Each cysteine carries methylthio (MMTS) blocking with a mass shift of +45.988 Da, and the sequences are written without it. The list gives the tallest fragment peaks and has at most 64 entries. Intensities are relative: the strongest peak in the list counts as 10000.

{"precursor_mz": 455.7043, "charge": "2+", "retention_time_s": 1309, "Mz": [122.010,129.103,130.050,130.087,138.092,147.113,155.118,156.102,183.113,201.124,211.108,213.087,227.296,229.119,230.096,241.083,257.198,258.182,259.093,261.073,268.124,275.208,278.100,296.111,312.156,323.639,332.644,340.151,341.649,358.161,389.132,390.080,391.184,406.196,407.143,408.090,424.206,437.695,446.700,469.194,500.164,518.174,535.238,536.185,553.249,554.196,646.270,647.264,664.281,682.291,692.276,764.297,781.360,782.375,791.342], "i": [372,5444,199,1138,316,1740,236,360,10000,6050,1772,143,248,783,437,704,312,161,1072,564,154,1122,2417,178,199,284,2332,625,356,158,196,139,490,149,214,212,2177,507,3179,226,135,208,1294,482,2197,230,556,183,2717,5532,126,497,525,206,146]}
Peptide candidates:
  EVEECKK, confident, 99%
Mods: only the fixed ones | Chemical formula: C36H63N9O14S2 | Precursor error: +0.5 ppm | Intensity explained: 75% | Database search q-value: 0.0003 | Precursor neutral mass: 909.394 Da | Order not shown by the fragments: none
Marked peaks: 129.103 -> y1-H2O, 130.087 -> y1-NH3, 147.113 -> y1, 201.124 -> a2, 211.108 -> b2-H2O, 229.119 -> b2, 241.083 -> internal EE-H2O, 257.198 -> y2-H2O, 258.182 -> y2-NH3, 259.093 -> internal EE, 268.124 -> y4-H2O(2+), 275.208 -> y2, 278.100 -> internal CK, 332.644 -> y5-H2O(2+), 340.151 -> b3-H2O, 341.649 -> y5(2+), 358.161 -> b3, 389.132 -> internal ECK-H2O, 390.080 -> internal EEC-H2O, 391.184 -> y6(2+), 406.196 -> y3-H2O, 407.143 -> internal ECK, 408.090 -> internal EEC, 424.206 -> y3, 446.700 -> parent-H2O(2+), 469.194 -> b4-H2O, 535.238 -> y4-H2O, 536.185 -> internal EECK, 553.249 -> y4, 664.281 -> y5-H2O, 682.291 -> y5, 764.297 -> b6, 781.360 -> y6

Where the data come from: Taxon: Arabidopsis thaliana. Sample conditions: strain: Col-0; material: seedlings, 7-day-old; extract: streptavidin pull-down of biotinylated proteins, on-bead trypsin digest. Digest: trypsin. Instrument: Orbitrap Exploris 480 (fragmentation by HCD).